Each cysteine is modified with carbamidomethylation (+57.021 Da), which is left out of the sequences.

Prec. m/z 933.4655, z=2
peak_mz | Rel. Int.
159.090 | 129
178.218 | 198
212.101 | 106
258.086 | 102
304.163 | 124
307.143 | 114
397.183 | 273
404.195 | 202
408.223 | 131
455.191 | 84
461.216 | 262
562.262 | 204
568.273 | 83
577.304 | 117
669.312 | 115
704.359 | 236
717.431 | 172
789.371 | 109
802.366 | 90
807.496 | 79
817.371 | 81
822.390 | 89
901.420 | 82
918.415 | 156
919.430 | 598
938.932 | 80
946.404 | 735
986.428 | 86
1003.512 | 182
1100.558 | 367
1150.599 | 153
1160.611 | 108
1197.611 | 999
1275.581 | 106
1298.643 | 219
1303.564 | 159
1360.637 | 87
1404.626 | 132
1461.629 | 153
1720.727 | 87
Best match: DGPNALTPPPTTPEW(diox)IK
Probability: 0.35
Runners-up: none of these (0.65)
Measured neutral mass: 1864.916 Da
Fragment assignments: 159.090: immonium W, 455.191: b5, 568.273: b6, 669.312: b7, 704.359: y5, 1003.512: y8, 1100.558: y9, 1197.611: y10, 1298.643: y11

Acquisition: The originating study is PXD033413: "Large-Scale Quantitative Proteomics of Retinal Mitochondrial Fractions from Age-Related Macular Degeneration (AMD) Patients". The sample material stems from Homo sapiens. Enzymatic digestion was performed using trypsin. Mass spectrometer used: Orbitrap Fusion Lumos.